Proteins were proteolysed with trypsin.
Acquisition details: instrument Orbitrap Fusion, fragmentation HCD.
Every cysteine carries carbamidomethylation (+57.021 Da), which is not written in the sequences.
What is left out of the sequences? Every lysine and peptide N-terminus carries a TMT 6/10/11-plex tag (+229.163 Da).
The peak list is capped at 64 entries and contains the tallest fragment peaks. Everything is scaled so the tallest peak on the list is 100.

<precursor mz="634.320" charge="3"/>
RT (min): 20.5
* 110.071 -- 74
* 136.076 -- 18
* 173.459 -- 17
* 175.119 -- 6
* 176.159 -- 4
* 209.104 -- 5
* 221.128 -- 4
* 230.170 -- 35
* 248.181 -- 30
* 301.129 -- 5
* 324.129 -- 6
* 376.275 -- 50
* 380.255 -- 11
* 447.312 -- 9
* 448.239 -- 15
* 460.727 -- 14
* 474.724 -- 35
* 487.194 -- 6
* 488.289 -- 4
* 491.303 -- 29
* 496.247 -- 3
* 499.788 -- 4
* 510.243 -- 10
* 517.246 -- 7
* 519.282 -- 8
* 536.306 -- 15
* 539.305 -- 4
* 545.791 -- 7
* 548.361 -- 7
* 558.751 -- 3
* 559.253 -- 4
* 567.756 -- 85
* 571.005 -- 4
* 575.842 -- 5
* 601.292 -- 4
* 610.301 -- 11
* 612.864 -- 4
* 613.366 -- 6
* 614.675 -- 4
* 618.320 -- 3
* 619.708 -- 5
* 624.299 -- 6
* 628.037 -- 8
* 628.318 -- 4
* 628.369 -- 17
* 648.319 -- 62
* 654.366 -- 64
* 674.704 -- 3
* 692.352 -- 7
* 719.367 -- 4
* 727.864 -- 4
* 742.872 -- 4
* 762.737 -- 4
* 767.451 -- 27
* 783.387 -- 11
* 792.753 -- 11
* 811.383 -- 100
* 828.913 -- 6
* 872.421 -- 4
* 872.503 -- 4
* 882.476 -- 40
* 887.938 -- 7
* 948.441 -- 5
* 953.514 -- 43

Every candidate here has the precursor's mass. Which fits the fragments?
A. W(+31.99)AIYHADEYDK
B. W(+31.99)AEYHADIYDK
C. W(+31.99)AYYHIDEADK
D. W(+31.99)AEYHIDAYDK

W(+31.99)AEYHADIYDK, listed as B.

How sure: 0.90
Peaks accounted for:
* 376.275 = y1
* 491.303 = y2
* 654.366 = y3
* 767.451 = y4
* 882.476 = y5
* 953.514 = y6
* 545.791 = y7 2+
* 448.239 = b1
* 519.282 = b2
* 648.319 = b3
* 811.383 = b4
* 948.441 = b5
* 474.724 = b5 2+
* 510.243 = b6 2+
* 567.756 = b7 2+
* 624.299 = b8 2+
* 618.320 = y8-H2O 2+
* 558.751 = b7-H2O 2+
* 783.387 = a4
* 628.318 = precursor-H2O 3+
* 209.104 = int HA
* 301.129 = int YH
* 324.129 = int HAD
* 487.194 = int YHAD
* 110.071 = imm(H)
* 136.076 = imm(Y)
* 230.170 = cleaved tag
* 559.253 = b7-H2O 2+ isotope